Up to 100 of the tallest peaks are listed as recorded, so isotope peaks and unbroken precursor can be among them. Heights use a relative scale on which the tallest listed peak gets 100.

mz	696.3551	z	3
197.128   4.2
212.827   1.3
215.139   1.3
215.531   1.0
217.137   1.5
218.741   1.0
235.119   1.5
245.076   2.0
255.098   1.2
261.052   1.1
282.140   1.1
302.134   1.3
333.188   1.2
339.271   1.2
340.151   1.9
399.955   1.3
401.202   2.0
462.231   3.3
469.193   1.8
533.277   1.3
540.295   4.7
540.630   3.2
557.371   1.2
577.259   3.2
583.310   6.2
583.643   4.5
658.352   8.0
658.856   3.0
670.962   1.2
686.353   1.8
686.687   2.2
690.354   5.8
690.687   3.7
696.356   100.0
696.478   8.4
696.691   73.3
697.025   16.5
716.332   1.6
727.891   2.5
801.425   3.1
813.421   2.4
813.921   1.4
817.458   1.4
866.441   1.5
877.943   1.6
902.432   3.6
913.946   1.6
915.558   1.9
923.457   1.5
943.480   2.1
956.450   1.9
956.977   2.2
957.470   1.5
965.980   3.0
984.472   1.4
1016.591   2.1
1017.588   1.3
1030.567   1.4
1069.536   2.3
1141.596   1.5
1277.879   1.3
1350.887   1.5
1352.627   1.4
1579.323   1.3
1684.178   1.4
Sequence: (-17.03)-QIDEFRPSLVSVRDEASR [0.99]
PTMs: cyclisation to pyroglutamate on the N-terminus | Formula: C89H143N27O31 | Monoisotopic mass: 2086.0443 Da | Error: -0.4 ppm | Explained intensity: 80% | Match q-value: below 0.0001 | Organism: Chlorobaculum tepidum | Neutral mass: 2086.043 Da | Order taken from the database: Q1-D3, F5-R6, P7-S8, V10-R13, A16-S17
Peaks accounted for:
197.128  a2
245.076  internal DE
333.188  y3
340.151  b3
462.231  y4
469.193  b4
577.259  y5
583.310  y15+++
583.643  y15+++ isotope
658.352  y12++
658.856  y12++ isotope
690.354  p-H2O+++
690.687  p-H2O+++ isotope
696.356  p+++
696.691  p+++ isotope
697.025  p+++ 2nd isotope
716.332  y6-NH3
727.891  y13-NH3++
801.425  y14-NH3++
813.421  b14++
813.921  b14++ isotope
877.943  b15++
902.432  y8-NH3
923.457  y16-NH3++
956.450  b8
956.977  b17++
957.470  b17++ isotope
1069.536  b9

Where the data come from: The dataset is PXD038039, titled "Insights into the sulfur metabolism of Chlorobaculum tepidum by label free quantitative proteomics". Species: Chlorobaculum tepidum TLS. Sample conditions: material: whole cell lysate; time: 40 hours post incubation. Enzymatic digestion was performed using trypsin. MS2 fragmentation method: HCD.